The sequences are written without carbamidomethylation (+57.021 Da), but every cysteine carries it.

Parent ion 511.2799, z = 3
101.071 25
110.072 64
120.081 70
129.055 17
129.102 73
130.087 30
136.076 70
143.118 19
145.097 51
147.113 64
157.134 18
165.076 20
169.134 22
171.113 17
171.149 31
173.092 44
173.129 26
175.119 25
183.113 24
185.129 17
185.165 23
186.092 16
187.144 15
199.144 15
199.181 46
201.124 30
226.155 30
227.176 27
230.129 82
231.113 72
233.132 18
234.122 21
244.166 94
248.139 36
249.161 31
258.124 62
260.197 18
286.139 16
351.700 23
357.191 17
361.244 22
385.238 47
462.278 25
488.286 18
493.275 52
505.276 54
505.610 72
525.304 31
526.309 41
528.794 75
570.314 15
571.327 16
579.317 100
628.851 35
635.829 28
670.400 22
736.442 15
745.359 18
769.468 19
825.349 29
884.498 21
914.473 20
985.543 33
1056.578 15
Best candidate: QFVTATDVVRGNPK
How sure: confident
Modifications: none; Elemental formula: C67H110N20O21; Explained intensity: 60%; Order not fixed by the main ion series: Q1-F2, R10-N12
Peaks accounted for:
y11++ 579.32
y2 244.17
y10++ 528.79
y1-H2O 129.10
parent-H2O+++ iso1 505.61
F immonium 120.08
y1 147.11
b2-H2O 258.12
parent-H2O+++ 505.28
y9++ 493.28
TA-CO internal 145.10
y7++ 385.24
TA internal 173.09
a2 248.14
y12++ 628.85
y9 985.54
VV-CO internal 171.15
y2-H2O 226.16
y1-NH3 130.09
VT internal 201.12
b12-H2O++ 635.83
VT-CO internal 173.13
a1 101.07
VT-H2O internal 183.11
y6 670.40
y8 884.50
y7 769.47
b7-H2O 745.36
b3-H2O 357.19
y5 571.33
y11-H2O++ 570.31
VV internal 199.14
y10 1056.58

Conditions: The sample was taken from Homo sapiens. Protease for the digest: trypsin. Peptides were fragmented with HCD.